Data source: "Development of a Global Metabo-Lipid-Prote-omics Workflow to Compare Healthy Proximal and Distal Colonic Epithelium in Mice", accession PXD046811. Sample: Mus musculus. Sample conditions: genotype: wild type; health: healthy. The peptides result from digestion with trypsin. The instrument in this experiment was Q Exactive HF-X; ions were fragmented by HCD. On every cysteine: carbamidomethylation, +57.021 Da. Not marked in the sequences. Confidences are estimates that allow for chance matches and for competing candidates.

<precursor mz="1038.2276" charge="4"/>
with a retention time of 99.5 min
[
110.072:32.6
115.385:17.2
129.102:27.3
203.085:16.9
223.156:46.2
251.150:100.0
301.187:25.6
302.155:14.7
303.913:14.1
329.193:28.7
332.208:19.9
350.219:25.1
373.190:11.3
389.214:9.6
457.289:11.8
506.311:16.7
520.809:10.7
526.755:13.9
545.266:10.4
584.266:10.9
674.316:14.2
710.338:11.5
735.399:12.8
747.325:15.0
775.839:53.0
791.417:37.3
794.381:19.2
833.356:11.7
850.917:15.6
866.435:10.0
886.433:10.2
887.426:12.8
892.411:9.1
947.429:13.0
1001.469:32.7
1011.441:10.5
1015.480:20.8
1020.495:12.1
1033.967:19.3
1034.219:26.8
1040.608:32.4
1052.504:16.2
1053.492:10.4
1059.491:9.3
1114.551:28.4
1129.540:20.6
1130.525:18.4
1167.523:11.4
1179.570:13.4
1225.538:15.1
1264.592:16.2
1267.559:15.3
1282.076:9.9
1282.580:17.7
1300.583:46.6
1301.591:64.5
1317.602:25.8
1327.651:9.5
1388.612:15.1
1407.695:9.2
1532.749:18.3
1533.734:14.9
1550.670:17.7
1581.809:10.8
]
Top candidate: HLVGVCYTEEEAKALAEEVEVQDGPNDDGEMFMRPGK
Est. probability: 99%
Formula: C176H273N47O63S3; Monoisotopic mass: 4148.8765 Da; Intensity explained: 59%; Bond coverage: 20 of 36; From protein: Cytochrome c1, heme protein, mitochondrial (Cyc1, Q9D0M3); Position in protein: 134-170; Protein's organism: Mus musculus; Measured neutral mass: 4148.881 Da
Labelled peaks:
  251.150 b2+
  775.839 y14++
  1300.583 y35+++
  223.156 a2+
  110.072 immonium H
  129.102 y1-H2O+
  1034.219 parent-NH3++++ isotope
  301.187 y3+
  350.219 b3+
  1015.480 b18++
  1129.540 b20++
  332.208 b3-H2O+
  1033.967 parent-NH3++++
  794.381 b14++
  1282.580 y23++ isotope
  1550.670 y14+
  506.311 b5+
  1052.504 y9+
  850.917 b15++
  1267.559 y34+++
  1388.612 b12+
  1225.538 y22++
  747.325 y13++
  526.755 y9++
  735.399 y6+
  457.289 y4+
  833.356 y15++
  710.338 b19+++
  1167.523 y10+
  584.266 y10++
  1011.441 y18++
  886.433 b16++
  866.435 y7+
  1282.076 y23++
  1059.491 b9+